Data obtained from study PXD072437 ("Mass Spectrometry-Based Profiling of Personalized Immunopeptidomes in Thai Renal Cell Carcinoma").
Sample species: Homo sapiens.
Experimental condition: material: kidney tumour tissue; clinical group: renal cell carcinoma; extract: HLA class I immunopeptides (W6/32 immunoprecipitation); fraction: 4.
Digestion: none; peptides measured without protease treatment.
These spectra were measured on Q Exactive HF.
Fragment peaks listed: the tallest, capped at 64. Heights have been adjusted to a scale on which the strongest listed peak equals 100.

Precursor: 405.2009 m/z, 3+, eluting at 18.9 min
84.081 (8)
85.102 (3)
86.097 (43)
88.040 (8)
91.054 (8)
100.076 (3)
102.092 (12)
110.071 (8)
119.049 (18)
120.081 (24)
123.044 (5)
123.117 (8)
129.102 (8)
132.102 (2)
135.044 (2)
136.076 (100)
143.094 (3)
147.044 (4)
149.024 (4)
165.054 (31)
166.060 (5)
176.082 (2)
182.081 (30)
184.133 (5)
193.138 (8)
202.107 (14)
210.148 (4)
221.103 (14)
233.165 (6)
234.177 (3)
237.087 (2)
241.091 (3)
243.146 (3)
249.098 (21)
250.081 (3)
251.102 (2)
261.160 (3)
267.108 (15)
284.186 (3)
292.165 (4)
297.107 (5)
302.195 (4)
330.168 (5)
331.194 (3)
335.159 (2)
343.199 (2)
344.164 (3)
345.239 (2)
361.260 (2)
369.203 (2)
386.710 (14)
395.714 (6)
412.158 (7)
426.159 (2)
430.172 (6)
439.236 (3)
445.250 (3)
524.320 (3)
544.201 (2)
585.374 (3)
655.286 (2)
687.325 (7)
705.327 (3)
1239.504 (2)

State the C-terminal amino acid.
Y, tyrosine.

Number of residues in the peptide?
9 residues in total.

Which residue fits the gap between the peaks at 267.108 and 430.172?
Between the peaks lies a gap of 163.064, matching tyrosine (Y), for which the residue mass is 163.063.

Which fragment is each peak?
mz,ion
84.081,imm. K-NH3
86.097,imm. L/I
88.040,imm. D
110.071,imm. H
120.081,imm. F
136.076,imm. Y
182.081,y1
233.165,internal FI-CO
249.098,b2-H2O
261.160,internal FI
267.108,b2
292.165,internal YK
297.107,y2
344.164,b5-H2O²⁺
412.158,b3-H2O
430.172,b3
439.236,internal YKF
687.325,b5-H2O
705.327,b5

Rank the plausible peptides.
EHYKFIVDY, probability 99%

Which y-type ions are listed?
y1 and y2.